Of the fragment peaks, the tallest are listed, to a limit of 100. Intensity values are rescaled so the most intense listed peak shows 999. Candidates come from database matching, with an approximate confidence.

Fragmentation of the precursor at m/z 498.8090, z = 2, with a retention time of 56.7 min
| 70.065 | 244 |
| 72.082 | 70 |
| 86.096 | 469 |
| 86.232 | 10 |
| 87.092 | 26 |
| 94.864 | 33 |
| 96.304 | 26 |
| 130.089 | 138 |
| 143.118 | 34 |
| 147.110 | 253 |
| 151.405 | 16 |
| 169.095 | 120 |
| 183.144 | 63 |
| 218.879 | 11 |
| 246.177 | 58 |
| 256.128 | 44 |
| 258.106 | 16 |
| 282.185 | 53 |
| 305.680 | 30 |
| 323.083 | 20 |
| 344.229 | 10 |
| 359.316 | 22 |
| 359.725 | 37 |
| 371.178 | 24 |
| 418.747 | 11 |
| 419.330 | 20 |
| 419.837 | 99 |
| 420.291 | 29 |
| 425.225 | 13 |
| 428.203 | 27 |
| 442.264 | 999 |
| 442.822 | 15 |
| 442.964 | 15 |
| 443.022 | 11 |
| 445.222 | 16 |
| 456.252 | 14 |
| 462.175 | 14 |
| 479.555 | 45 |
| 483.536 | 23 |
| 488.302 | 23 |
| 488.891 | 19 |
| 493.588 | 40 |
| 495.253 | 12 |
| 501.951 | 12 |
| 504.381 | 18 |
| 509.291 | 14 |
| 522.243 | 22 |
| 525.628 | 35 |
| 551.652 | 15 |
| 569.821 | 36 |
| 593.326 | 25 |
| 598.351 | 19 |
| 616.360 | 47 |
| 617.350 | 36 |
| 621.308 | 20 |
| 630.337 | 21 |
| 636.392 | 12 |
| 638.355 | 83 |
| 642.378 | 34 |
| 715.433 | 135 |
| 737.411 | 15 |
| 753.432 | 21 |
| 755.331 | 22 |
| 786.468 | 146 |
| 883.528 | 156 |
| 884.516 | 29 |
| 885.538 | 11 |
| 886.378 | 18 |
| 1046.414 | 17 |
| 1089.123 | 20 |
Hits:
  IPAVQELVK [very strong]
Formula: C46H81N11O13; Calculated monoisotopic mass: 995.6015 Da; Share of listed intensity explained: 70%; Bonds covered: 8 of 8; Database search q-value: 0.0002; Order not shown by the fragments: none
Matched peaks: Imm-P (70.07) | Imm-V (72.08) | Imm-L/I (86.10) | y1-NH3+ (130.09) | y1+ (147.11) | internal PA (169.10) | y2+ (246.18) | internal QE (258.11) | b3+ (282.19) | y8++ (442.26) | y4+ (488.30) | y5-H2O+ (598.35) | y5+ (616.36) | b6+ (638.36) | y6+ (715.43) | y7+ (786.47) | y8+ (883.53)

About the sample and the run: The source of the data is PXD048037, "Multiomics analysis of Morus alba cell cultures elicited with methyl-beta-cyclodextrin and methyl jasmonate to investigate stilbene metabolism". The specimen is from Morus alba. Sample details: material: suspension culture cells; extract: total protein, phenol extraction, tryptic digest. Digestion enzyme: trypsin. Acquired on 6550 iFunnel Q-TOF LC/MS with CID.